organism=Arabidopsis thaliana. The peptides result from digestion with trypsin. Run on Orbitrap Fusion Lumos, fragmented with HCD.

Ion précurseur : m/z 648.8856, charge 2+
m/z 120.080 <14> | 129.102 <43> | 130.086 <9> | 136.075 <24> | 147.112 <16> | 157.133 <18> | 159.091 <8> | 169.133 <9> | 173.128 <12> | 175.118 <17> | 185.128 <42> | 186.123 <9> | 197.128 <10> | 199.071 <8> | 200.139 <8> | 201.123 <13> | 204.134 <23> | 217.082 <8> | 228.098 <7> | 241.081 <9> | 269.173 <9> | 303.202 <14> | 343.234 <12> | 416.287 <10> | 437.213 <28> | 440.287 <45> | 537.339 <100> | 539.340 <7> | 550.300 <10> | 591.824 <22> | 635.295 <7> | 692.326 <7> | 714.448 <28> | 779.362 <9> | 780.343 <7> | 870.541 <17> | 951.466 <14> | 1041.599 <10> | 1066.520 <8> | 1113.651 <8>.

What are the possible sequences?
{"IAAGNGVGQILVGK": 0.99}

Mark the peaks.
mz,ion
129.102,y1-H2O
130.086,y1-NH3
147.112,y1
157.133,a2
185.128,b2
186.123,y2-H2O
204.134,y2
303.202,y3
416.287,y4
714.448,y7
870.541,y9
1041.599,y11

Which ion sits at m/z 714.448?
At m/z 714.448 the ion is y7, which denotes the last 7 residues (GQILVGK), charge 1+.

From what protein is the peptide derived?
Phosphoglucomutase, chloroplastic (PGMP, Q9SCY0), residues 141 to 154 (shared; other genes: 2).

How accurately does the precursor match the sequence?
The theoretical m/z is 648.8853, which gives an error of +0.4 ppm.

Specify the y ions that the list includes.
y1, y2, y3, y4, y7, y9 and y11.